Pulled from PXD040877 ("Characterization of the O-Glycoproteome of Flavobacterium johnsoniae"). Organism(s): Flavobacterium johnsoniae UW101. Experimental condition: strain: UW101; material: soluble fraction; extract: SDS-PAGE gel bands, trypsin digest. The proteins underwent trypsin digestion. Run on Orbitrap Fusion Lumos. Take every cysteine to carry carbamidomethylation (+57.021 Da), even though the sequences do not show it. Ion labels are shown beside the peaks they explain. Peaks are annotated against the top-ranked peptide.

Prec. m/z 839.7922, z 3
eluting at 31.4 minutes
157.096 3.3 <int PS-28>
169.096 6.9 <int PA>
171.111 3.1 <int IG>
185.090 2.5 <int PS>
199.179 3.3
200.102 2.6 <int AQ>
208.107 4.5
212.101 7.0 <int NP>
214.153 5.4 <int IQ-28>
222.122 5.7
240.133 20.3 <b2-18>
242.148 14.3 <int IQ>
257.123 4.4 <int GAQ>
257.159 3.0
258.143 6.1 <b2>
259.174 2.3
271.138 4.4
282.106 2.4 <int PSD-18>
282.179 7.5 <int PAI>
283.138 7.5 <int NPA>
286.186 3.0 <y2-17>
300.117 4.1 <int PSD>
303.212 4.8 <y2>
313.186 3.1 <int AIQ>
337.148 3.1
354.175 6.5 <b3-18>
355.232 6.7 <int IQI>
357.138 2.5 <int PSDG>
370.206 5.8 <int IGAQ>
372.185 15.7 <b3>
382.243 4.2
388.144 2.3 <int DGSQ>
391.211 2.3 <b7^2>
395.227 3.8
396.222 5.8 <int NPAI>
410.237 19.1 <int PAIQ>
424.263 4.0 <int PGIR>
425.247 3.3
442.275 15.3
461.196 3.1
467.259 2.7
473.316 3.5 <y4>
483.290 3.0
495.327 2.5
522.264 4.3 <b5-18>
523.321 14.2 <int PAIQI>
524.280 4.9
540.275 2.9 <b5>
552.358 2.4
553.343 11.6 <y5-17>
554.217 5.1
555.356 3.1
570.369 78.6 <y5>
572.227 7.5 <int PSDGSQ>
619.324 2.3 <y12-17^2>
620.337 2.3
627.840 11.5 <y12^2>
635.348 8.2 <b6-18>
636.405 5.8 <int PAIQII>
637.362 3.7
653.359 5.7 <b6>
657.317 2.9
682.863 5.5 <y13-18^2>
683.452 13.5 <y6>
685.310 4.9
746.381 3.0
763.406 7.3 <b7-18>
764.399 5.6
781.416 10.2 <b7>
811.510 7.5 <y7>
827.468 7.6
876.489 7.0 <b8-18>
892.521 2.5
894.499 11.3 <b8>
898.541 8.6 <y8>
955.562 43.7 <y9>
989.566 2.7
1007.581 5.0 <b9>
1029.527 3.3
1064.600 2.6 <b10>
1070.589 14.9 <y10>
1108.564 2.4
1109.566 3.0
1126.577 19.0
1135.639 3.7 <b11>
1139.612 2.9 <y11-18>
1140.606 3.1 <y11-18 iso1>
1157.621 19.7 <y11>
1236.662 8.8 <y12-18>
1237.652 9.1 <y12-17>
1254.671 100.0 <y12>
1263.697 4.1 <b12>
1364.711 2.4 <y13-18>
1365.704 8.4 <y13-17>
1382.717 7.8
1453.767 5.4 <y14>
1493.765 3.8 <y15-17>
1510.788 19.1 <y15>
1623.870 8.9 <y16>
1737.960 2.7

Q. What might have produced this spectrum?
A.
* EKNPAIQIIGAQPSDGSQIPGIRK: 0.99

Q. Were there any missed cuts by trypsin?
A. The count is 2, after K2 and R23.

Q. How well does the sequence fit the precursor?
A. By calculation the m/z is 839.7976, which means an error of -6.5 ppm.